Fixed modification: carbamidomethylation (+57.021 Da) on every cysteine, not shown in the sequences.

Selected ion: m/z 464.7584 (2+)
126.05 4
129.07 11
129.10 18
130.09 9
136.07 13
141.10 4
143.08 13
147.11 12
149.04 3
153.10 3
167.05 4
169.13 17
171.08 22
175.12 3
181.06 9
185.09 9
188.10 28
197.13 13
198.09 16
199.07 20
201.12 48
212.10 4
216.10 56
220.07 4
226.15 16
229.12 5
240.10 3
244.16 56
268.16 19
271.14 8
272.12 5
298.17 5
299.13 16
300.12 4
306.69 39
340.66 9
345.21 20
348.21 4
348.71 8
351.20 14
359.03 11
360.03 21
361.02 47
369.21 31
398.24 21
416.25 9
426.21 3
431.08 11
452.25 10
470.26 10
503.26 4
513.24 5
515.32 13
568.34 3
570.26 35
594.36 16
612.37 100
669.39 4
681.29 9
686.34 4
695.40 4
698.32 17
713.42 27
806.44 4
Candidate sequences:
1. NTTPVATPK, probability 0.99
Modifications: none
Elemental formula: C40H69N11O14
Monoisotopic mass: 927.5025 Da
Mass error: -0.3 ppm
Intensity explained: 59%
Cleavages seen: 7 of 8
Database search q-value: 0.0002
Neutral mass: 927.502 Da
Peak labels: y1-H2O (129.10) | y1-NH3 (130.09) | y1 (147.11) | int PV-CO (169.13) | a2 (188.10) | int PV (197.13) | b2-H2O (198.09) | b2-NH3 (199.07) | b2 (216.10) | y2-H2O (226.15) | y2 (244.16) | int PVA (268.16) | y6-NH3^2+ (298.17) | b3-H2O (299.13) | b3-NH3 (300.12) | y6^2+ (306.69) | y3 (345.21) | y7-H2O^2+ (348.21) | int TPVA (369.21) | y4-H2O (398.24) | y4 (416.25) | y5 (515.32) | y6-H2O (594.36) | y6 (612.37) | y7-H2O (695.40) | y7 (713.42)

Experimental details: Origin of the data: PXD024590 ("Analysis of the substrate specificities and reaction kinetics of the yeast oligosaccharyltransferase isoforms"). The sample is from Saccharomyces cerevisiae. The study compares the two isoforms of the yeast oligosaccharyltransferase complex, containing either Ost3p or Ost6p, purified from engineered strains that express only one isoform. Mass spectrometry of the purified complexes measured glycosylation site occupancy (after EndoH treatment) and site-specific glycan profiles on the complex glycoproteins Stt3p, Wbp1p and Ost1p. Kinetic assays with synthetic peptides and lipid-linked oligosaccharides were done separately by UPLC. Experimental condition: strain: BY4742 derivative; material: purified oligosaccharyltransferase complex; genotype: OST3 complex only (ost6 deletion, OST3 overexpression, OST4-1D4 tag); extract: tryptic peptides, EndoH deglycosylated. Proteolysis: trypsin. The fragmentation method was HCD, and the measurements were made on Q Exactive.